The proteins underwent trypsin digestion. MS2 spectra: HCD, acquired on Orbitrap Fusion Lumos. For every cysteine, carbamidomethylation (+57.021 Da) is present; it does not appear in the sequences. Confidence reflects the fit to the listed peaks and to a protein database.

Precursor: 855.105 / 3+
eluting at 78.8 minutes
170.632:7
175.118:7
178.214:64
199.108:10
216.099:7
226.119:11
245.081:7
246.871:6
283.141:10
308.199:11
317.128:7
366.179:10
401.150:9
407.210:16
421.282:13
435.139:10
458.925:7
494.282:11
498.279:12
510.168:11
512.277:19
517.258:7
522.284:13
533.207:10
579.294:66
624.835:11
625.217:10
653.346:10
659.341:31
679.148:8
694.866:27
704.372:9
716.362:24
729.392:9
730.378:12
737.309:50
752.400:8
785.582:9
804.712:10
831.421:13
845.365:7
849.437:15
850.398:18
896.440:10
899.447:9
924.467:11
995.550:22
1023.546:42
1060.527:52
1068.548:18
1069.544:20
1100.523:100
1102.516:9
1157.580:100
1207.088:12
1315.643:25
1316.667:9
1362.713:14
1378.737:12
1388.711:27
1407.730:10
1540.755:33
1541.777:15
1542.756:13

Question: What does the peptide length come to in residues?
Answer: Length: 23 residues.

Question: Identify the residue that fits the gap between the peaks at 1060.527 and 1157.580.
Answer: The gap amounts to 97.053; the matching residue is proline (P) at residue mass 97.053.

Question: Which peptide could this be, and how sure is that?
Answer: {"RDHLHGPPLPQGTPPLLPMSCSR": "confident, 99%"}

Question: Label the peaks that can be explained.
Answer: 175.12: y1, 199.11: internal TP, 226.12: internal PQ, 283.14: internal PQG, 308.20: internal PPL, 366.18: internal DHL, 407.21: b7 2+, 421.28: internal PPLL, 494.28: a4, 512.28: b9 2+, 522.28: b4, 579.29: y10 2+, 624.84: b11 2+, 653.35: b12 2+, 659.34: b5, 694.87: b13-H2O 2+, 716.36: b6, 737.31: y6, 752.40: b14 2+, 849.44: precursor-NH3 3+, 850.40: y7, 924.47: y17 2+, 995.55: a9, 1023.55: b9, 1060.53: y9, 1069.54: y20-NH3 2+, 1157.58: y10, 1315.64: y12, 1388.71: b13-H2O, 1540.76: y14

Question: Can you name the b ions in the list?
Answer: b4, b5, b6, b7, b9, b11, b12 and b14.